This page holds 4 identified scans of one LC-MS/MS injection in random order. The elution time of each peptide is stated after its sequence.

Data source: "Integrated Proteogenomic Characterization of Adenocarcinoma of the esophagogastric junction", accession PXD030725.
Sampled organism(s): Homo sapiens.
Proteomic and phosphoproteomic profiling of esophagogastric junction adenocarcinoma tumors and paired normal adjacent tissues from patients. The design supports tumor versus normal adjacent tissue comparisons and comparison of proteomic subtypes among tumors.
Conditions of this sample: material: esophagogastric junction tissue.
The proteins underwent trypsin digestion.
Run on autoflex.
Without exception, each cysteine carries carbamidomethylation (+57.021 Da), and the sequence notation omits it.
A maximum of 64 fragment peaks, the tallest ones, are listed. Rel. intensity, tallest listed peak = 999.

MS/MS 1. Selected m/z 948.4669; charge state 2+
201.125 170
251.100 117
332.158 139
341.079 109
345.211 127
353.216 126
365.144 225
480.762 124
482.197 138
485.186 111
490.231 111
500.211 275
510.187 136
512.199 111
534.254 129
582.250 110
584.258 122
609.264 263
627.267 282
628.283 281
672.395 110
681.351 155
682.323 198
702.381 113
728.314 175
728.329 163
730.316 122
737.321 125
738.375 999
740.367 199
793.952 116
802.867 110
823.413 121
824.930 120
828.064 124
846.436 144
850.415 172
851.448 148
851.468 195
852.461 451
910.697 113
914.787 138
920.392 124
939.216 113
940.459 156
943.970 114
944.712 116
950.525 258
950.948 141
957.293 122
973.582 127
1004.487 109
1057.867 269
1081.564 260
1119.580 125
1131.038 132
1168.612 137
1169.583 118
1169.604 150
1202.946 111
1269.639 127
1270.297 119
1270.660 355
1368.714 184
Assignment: SYGGYVTSMVLGSGSGVFK, 99%
Ions assigned:
681.351  y7
738.375  y8
851.468  y9
950.525  y10
1081.564  y11
1168.612  y12
1269.639  y13
1368.714  y14
823.413  y17(2+)
251.100  b2
365.144  b4
627.267  b6
728.329  b7
609.264  b6-H2O
RT: 72.3 min

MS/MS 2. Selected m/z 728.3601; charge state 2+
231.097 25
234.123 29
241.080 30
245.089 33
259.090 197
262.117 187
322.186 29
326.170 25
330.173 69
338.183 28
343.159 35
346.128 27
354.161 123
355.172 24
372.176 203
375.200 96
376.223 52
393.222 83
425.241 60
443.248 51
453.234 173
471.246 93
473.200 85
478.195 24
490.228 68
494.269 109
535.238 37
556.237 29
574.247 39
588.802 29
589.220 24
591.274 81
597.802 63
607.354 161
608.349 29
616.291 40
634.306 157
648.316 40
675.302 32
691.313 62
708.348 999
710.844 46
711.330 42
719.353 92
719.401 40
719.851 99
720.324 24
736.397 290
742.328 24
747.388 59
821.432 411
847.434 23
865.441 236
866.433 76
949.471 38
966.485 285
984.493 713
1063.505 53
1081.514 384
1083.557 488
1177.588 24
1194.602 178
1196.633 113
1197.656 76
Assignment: FNLDTEELTAFR, 99%
Ions assigned:
322.186  y2
393.222  y3
494.269  y4
607.354  y5
736.397  y6
865.441  y7
966.485  y8
1081.514  y9
1194.602  y10
597.802  y10(2+)
262.117  b2
375.200  b3
490.228  b4
591.274  b5
720.324  b6
1063.505  b9
847.434  y7-H2O
949.471  y8-NH3
588.802  y10-H2O(2+)
245.089  b2-NH3
473.200  b4-NH3
574.247  b5-NH3
234.123  a2
719.353  precursor-H2O(2+)
719.851  precursor-NH3(2+)
343.159  internal-NLD
372.176  internal-EEL
RT: 66.5 min

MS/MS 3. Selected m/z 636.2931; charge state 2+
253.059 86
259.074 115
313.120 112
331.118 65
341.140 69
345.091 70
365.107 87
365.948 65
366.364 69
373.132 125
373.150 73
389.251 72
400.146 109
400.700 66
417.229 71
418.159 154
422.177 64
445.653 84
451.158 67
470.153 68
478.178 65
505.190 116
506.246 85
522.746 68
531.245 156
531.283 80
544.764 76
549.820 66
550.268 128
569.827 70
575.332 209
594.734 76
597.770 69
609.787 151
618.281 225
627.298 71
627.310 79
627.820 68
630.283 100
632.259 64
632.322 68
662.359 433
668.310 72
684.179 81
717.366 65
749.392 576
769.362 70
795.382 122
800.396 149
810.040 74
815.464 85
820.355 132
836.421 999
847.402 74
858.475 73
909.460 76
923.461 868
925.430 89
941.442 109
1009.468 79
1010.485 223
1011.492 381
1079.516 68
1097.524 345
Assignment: SSSSSSSSWLTR, 99%
Ions assigned:
389.251  y3
575.332  y4
662.359  y5
749.392  y6
836.421  y7
923.461  y8
1010.485  y9
1097.524  y10
1079.516  y10-H2O
331.118  b4-H2O
418.159  b5-H2O
505.190  b6-H2O
627.298  precursor-H2O(2+)
RT: 25.6 min

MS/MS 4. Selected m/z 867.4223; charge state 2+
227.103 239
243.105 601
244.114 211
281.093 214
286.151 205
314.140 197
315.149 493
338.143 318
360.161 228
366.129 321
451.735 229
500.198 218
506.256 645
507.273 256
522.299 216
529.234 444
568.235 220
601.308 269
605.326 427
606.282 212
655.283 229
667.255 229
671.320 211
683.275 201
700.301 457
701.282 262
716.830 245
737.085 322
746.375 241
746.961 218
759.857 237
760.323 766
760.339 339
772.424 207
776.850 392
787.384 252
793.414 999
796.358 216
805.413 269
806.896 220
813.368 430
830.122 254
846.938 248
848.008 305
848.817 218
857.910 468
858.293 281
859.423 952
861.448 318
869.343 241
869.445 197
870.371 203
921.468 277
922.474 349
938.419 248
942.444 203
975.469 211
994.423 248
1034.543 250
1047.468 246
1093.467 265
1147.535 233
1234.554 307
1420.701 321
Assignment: NQAQSGNIQSTVMLDK, 99%
Ions assigned:
506.256  y4
605.326  y5
793.414  y7
921.468  y8
1034.543  y9
1420.701  y13
746.375  y14(2+)
243.105  b2
314.140  b3
529.234  b5
700.301  b7
813.368  b8
568.235  b6-H2O
683.275  b7-NH3
796.358  b8-NH3
286.151  a3
RT: 32.9 min